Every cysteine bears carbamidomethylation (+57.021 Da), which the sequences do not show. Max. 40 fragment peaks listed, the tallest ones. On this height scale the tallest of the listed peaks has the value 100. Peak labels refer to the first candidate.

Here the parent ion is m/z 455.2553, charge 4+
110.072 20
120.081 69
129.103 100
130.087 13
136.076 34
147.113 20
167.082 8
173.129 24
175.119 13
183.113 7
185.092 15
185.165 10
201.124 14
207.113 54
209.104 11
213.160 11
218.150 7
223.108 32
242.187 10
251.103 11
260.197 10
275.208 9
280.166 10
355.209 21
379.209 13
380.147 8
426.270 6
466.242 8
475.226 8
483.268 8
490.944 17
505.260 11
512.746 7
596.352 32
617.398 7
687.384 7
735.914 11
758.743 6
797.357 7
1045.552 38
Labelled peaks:
ion	m/z
y1	147.113
y2	275.208
y5	617.398
y9	1045.552
y12^2	687.384
y13^2	735.914
y13^3	490.944
b2	201.124
y1-H2O	129.103
y1-NH3	130.087
y8-NH3^2	466.242
b2-H2O	183.113
a2	173.129
PSIK internal	426.270
imm. F	120.081
Match: LSFPSIKPDTDQTLKK
Estimated confidence: very likely, 90%
Also possible: none close
Mods: none; Chemical formula: C82H136N20O26; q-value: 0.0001; From protein: Zinc finger protein ubi-d4 (DPF2, Q92785); Protein positions: 93-108; Measured neutral mass: 1816.992 Da

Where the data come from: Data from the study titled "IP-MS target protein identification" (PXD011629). Experimental condition: material: SDS-PAGE gel band of immunoprecipitate; treatment: immunoprecipitation with monoclonal antibody; extract: antibody pull-down, in-gel digest. The digesting enzyme was trypsin. MS2 fragmentation method: HCD.